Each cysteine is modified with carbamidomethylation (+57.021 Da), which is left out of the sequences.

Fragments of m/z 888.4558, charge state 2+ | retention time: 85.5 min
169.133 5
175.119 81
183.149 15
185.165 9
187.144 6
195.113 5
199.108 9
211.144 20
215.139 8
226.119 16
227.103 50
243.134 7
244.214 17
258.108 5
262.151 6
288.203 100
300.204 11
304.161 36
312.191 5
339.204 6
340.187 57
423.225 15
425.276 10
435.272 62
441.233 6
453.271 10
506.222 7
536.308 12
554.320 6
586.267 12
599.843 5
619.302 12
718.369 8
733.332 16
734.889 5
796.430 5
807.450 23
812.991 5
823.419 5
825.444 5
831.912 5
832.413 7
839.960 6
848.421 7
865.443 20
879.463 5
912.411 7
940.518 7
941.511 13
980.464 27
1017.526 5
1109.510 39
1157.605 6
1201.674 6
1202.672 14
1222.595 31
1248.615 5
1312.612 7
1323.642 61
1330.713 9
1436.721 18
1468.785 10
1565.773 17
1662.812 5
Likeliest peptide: LPEITLEDFVLSDER
Est. probability: 0.99
Other contenders: none found
Modified residues: none
Precursor mass error: -1.0 ppm
Explained intensity: 59%
Bond coverage: 13 of 14
From protein: Protein kinase domain containing protein (EHI_119930, C4M987)
Protein positions: 118-132
Order not shown by the fragments: S12-D13
Annotation: 175.119 y1, 183.149 a2, 187.144 int. IT-28, 199.108 int. PE-28, 211.144 b2, 215.139 int. IT, 227.103 int. PE, 243.134 int. EI, 304.161 y2, 312.191 a3, 340.187 b3, 425.276 a4, 441.233 int. PEIT, 453.271 b4, 506.222 y4, 536.308 b5-18, 554.320 b5, 619.302 y5, 718.369 y6, 831.912 y14^2+, 832.413 y14^2+ isotope, 848.421 y7-17, 865.443 y7, 879.463 prec-18^2+, 980.464 y8, 1109.510 y9, 1157.605 b10, 1222.595 y10, 1323.642 y11, 1436.721 y12, 1565.773 y13, 1662.812 y14

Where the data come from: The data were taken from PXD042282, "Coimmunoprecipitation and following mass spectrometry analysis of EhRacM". Derived from Entamoeba histolytica HM-1:IMSS. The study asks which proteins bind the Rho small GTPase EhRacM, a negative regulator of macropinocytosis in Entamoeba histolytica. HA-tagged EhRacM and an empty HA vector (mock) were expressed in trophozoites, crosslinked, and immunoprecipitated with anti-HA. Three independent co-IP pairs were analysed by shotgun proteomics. Experimental condition: strain: HM-1:IMSS; material: trophozoites; genotype: HA-EhRacM overexpression; treatment: DSP crosslinking; medium: BIS medium; extract: anti-HA co-immunoprecipitation eluate. The digest was prepared with trypsin. Data were collected on Orbitrap Fusion Lumos.